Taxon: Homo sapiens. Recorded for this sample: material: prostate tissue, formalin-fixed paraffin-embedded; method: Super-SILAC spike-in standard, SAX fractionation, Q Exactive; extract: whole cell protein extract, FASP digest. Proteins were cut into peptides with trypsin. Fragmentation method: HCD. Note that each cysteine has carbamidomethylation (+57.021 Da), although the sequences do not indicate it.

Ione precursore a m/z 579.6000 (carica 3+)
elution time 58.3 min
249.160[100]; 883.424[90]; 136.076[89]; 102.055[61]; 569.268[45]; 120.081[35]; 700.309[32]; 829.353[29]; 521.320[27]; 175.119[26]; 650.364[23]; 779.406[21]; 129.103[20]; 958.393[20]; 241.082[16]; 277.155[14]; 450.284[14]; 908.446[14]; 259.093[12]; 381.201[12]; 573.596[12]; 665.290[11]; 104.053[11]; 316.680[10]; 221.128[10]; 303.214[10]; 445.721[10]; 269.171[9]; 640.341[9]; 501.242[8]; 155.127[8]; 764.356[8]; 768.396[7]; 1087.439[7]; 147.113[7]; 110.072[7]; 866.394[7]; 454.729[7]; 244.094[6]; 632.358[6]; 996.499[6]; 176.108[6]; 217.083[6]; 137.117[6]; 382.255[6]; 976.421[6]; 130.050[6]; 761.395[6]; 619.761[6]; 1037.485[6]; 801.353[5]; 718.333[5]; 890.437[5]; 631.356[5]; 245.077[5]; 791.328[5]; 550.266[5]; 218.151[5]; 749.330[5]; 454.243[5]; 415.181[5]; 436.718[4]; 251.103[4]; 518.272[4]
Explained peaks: y(1) +R (175.119) | y(2) +K (303.214) | y(3) +F (450.284) | y(4) +A (521.320) | y(5) +Q[Deamidated] (650.364) | y(6) +E (779.406) | y(7) +E (908.446) | y(7)²⁺ (454.729) | y(8) +E (1037.485) | b(4) (454.243) | b(5) +D (569.268) | b(6) +M (700.309) | b(7) +E (829.353) | b(7)²⁺ (415.181) | b(8) +E (958.393) | b(9) +E (1087.439) | y(6)-H2O (761.395) | y(6)-H2O²⁺ (381.201) | y(7)-H2O (890.437) | y(7)-H2O²⁺ (445.721) | a(7) (801.353) | precursor-H2O³⁺ (573.596) | Imm-E (102.055) | Imm-M (104.053) | Imm-F (120.081)
Proposed peptide: RPAEDMEEEQ[Deamidated]AFKR (prob. 0.99)
PTMs: deamidation on Q10
Calculated monoisotopic mass: 1735.7835 Da
Mass error: -3.1 ppm
Share of listed intensity explained: 45%
Backbone bonds with an ion: 10 of 13
Protein's organism: Homo sapiens
Neutral mass: 1735.778 Da